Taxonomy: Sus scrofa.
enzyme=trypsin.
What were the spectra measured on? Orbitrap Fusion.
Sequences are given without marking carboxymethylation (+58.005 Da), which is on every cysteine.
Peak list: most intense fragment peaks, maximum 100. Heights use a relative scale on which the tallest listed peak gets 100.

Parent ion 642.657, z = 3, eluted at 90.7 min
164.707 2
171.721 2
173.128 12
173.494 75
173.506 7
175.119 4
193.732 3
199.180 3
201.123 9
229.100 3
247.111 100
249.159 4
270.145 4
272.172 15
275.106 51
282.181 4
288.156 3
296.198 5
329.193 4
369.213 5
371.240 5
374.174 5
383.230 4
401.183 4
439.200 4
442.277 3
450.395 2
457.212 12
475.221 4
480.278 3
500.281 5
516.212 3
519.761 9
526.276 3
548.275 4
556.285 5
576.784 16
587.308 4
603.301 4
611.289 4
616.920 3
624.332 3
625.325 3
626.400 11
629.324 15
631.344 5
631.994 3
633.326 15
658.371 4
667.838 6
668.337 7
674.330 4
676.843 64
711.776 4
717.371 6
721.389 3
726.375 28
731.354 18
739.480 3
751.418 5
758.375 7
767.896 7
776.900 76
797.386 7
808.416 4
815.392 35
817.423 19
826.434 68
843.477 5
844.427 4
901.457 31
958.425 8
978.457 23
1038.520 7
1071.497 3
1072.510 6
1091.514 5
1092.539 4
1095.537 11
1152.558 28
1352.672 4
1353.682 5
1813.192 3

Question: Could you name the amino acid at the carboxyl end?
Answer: Arginine, written R.

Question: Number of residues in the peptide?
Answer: Residue count: 19.

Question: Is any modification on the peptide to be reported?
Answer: No, nothing to report.

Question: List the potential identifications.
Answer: {"CLVTVSIGGHGLGACLGPR": "99%"}

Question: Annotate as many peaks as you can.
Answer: y_1 at 175.119, y_2 at 272.172, y_3 at 329.193, y_4 at 442.277, y_6 at 674.330, y_7 at 731.354, y_8 at 844.427, y_9 at 901.457, y_10 at 1038.520, y_10++ at 519.761, y_11 at 1095.537, y_11++ at 548.275, y_12 at 1152.558, y_12++ at 576.784, y_13++ at 633.326, y_14 at 1352.672, y_14++ at 676.843, y_15++ at 726.375, y_16++ at 776.900, y_17++ at 826.434, b_2 at 275.106, b_3 at 374.174, b_4 at 475.221, y_14-H2O++ at 667.838, y_15-H2O++ at 717.371, y_16-H2O++ at 767.896, y_17-H2O++ at 817.423, b_4-H2O at 457.212, b_5-H2O at 556.285, a_2 at 247.111, internal VT-CO at 173.128, internal VT at 201.123, internal TVS-H2O at 270.145, internal TVS at 288.156, y_14-H2O++ isotope at 668.337, y_14 isotope at 1353.682